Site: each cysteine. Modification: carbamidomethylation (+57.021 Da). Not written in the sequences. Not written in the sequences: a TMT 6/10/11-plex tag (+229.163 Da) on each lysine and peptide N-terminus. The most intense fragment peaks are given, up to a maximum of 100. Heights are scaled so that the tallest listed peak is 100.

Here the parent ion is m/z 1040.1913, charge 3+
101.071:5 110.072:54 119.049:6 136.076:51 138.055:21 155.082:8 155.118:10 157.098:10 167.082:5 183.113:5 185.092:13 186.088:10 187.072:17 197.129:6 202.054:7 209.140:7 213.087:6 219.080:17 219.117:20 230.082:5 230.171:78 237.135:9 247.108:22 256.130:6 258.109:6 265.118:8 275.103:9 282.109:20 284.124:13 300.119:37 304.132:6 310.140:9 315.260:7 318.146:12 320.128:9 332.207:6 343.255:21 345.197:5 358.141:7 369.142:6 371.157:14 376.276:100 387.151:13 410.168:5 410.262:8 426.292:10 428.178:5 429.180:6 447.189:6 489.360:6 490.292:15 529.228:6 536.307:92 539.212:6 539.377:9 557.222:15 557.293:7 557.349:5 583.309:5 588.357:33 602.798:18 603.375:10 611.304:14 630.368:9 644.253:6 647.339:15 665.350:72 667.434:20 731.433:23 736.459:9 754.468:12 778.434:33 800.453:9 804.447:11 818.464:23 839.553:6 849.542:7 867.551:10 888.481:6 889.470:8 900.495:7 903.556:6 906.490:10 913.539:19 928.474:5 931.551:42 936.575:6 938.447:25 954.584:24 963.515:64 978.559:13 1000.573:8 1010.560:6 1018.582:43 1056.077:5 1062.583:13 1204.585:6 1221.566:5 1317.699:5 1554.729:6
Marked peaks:
mz,ion
376.276,y(1)+
536.307,y(2)+
665.350,y(3)+
778.434,y(4)+
906.490,y(5)+
963.515,y(6)+
1062.583,y(7)+
343.255,b(1)+
490.292,b(2)+
603.375,b(3)+
731.433,b(4)+
818.464,b(5)+
931.551,b(6)+
1018.582,b(7)+
1317.699,b(10)+
647.339,y(3)-H2O+
888.481,y(5)-H2O+
889.470,y(5)-NH3+
426.292,b(2)-CH4SO+
539.377,b(3)-CH4SO+
667.434,b(4)-CH4SO+
754.468,b(5)-CH4SO+
800.453,b(5)-H2O+
867.551,b(6)-CH4SO+
913.539,b(6)-H2O+
954.584,b(7)-CH4SO+
1000.573,b(7)-H2O+
315.260,a(1)+
903.556,a(6)+
157.098,internal VG
167.082,internal SP-H2O
185.092,internal SP
186.088,internal GQ
187.072,internal DA
219.080,internal AM[Oxidation]
247.108,internal YT-H2O
258.109,internal AGE
265.118,internal YT
282.109,internal PSD-H2O
300.119,internal PSD
304.132,internal M[Oxidation]VG
318.146,internal AM[Oxidation]V
320.128,internal TAM[Oxidation]
371.157,internal PSDA
387.151,internal SPSD
428.178,internal PSDAG
557.222,internal PSDAGE
101.071,immonium Q
136.076,immonium Y
230.171,cleaved tag
Proposed sequence: LM[Oxidation]LQSISPSDAGEYTAM[Oxidation]VGQLECK (99%)
Theoretical neutral mass: 3117.5438 Da; Matched intensity: 70%; Bonds covered: 15 of 23; Protein: Titin (Ttn, A2ASS6); Taxon: Mus musculus; Measured neutral mass: 3117.552 Da; Residues whose order the peaks leave open: P8-D10, A11-M17

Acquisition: The sample was prepared from Mus musculus. Conditions of this sample: strain: C57BL/6 background; material: tibialis anterior muscle; health: mixed: healthy and Duchenne muscular dystrophy models; time: 80 weeks of age; multiplexed genotypes: wild type, mdx, mdx52 (3 mice each); fraction: IEF fraction 27. Digestion of the proteins employed trypsin. Instrument: Q Exactive (fragmentation by HCD).